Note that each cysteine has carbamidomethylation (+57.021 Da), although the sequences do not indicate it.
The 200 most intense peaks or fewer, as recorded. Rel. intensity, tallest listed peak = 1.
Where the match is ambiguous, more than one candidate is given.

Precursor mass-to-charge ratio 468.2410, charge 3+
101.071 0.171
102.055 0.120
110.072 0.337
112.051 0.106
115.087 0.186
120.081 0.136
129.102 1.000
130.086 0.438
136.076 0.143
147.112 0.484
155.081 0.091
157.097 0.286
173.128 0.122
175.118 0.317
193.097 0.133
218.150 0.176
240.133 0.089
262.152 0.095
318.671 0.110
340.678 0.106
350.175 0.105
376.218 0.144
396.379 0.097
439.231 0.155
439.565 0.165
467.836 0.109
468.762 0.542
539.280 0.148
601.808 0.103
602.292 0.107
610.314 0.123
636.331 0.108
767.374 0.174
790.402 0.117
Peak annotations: 101.071 -> Imm-Q, 129.102 -> y1-H2O, 130.086 -> y1-NH3, 136.076 -> Imm-Y, 147.112 -> y1, 157.097 -> a2, 218.150 -> y2, 318.671 -> y6++, 376.218 -> y4, 439.231 -> y12+++, 439.565 -> y12+++ isotope, 539.280 -> y5, 636.331 -> y6, 767.374 -> b7
Match: SPQRPSNPYGTAK [90%]
Modifications: none | Calculated monoisotopic mass: 1401.7001 Da | Precursor error: +0.8 ppm | Explained intensity: 54% | Cleavages seen: 6 of 12 | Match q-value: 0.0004 | Protein match: NAD(P)-binding domain-containing protein (PANT1444_LOCUS4143, A0A7S0E5F8) | Neutral mass: 1401.701 Da | Order not shown by the fragments: P2-N7, G10-T11

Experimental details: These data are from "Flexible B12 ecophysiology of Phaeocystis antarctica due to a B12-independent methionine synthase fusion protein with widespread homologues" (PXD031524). Sample species: Phaeocystis antarctica. Proteins were cut into peptides with trypsin. The data come from Q Exactive.